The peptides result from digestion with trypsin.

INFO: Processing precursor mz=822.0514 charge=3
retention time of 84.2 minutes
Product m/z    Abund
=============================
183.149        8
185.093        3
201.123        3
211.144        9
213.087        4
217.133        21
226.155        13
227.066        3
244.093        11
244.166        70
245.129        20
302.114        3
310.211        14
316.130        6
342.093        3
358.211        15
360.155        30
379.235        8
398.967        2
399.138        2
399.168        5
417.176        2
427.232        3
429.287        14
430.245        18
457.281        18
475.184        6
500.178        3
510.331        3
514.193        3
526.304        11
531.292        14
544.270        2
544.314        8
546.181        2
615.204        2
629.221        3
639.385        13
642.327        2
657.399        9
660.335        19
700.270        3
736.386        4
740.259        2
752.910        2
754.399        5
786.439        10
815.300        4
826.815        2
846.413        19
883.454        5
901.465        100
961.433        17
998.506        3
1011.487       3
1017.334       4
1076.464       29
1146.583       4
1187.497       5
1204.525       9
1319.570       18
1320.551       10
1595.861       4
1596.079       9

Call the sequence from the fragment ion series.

From precursor m/z 822.0514 and charge 3+, the neutral mass comes to 2463.132 Da.

We read the y series from the C-terminus, starting from water plus a proton (19.018):
y2 244.166: +225.148 = a gap that could be K + P
y3 430.245: +186.079 = W
y4 531.292: +101.047 = T
y5 660.335: +129.043 = E
y6 846.413: +186.078 = W
y7 961.433: +115.020 = D
y8 1076.464: +115.031 = D
y9 1204.525: +128.061 = Q
Difference between MH+ and the last y ion: 1259.61 = a gap (residues unknown)

Here is the b series, read from the N-terminus and starting from a proton (1.007):
b2 245.129: +244.122 = a gap that could be F + P, or L/I + M
b3 358.211: +113.082 = L/I
b4 457.281: +99.070 = V
b5 544.314: +87.033 = S
b6 657.399: +113.085 = L/I
b7 786.439: +129.040 = E
b8 901.465: +115.026 = D

From b 901.465, y 1204.525 and the neutral mass: 359.16 = a gap (residues unknown)

Result: [244.122]LVSLED[359.16]QDDWETW[225.148], incomplete where a mass is shown. L is written for L/I.

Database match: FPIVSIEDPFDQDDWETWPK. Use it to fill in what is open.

FP accounts for the 244.122 gap (calc. 244.121).
PFD accounts for the 359.16 gap (calc. 359.148).
PK accounts for the 225.148 gap (calc. 225.148).
Whole peptide: calculated 2463.127 Da, measured 2463.132.

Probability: 0.99
Peak labels:
b8+ 901.47
y2+ 244.17
internal DPF 360.16
y8+ 1076.46
a2+ 217.13
b2+ 245.13
y6+ 846.41
y5+ 660.34
y3+ 430.25
b4+ 457.28
y7+ 961.43
b3+ 358.21
a4+ 429.29
y4+ 531.29
internal PIV 310.21
y2-H2O+ 226.16
b6-H2O+ 639.39
b5-H2O+ 526.30
internal DQ 244.09
b7+ 786.44
y9+ 1204.53
internal PI 211.14
b6+ 657.40
internal PI-CO 183.15
b5+ 544.31
internal DPFD 475.18
internal WE 316.13
y9-NH3+ 1187.50
internal WET-H2O 399.17
b8-H2O+ 883.45
internal DP 213.09
internal DW 302.11
internal SI 201.12
internal PIVSI 510.33
internal DP-CO 185.09
internal WET 417.18
internal DDWE 546.18
y5-H2O+ 642.33